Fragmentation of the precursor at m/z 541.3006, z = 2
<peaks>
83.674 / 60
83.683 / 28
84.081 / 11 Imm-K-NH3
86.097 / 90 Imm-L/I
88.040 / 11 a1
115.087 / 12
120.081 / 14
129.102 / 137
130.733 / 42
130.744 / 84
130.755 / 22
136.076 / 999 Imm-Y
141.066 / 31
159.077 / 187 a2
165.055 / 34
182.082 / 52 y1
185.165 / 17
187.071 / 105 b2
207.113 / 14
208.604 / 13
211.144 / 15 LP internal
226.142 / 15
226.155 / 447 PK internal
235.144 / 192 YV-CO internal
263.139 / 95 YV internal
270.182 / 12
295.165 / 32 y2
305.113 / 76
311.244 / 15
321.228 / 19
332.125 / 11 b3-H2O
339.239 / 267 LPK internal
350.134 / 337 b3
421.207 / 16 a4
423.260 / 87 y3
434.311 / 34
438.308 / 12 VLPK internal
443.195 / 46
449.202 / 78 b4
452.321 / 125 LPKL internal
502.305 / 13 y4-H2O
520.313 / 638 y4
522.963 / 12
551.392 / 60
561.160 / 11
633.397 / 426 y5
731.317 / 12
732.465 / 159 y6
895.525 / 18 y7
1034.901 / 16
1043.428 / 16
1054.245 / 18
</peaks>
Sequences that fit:
* DAYVLPKLY (prob. 99%)
Modifications: none; Chemical formula: C53H80N10O14; Calculated mass: 1080.5855 Da; Matched intensity: 84%; Bonds covered: 7 of 8; Neutral mass: 1080.587 Da; Residues the ladder does not order: D1-A2

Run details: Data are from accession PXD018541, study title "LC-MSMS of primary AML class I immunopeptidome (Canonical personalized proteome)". Taxon: Homo sapiens. About 98 million thawed leukemic blasts were snap-frozen. MHC class I peptides were immunopurified and analysed by label-free LC-MS/MS on a Q Exactive HF, mostly in two technical replicates per sample. The sample: material: leukemic blasts; clinical group: acute myeloid leukemia; extract: MHC class I peptides. Digestion: none; peptides measured without protease treatment. Instrument: Q Exactive HF.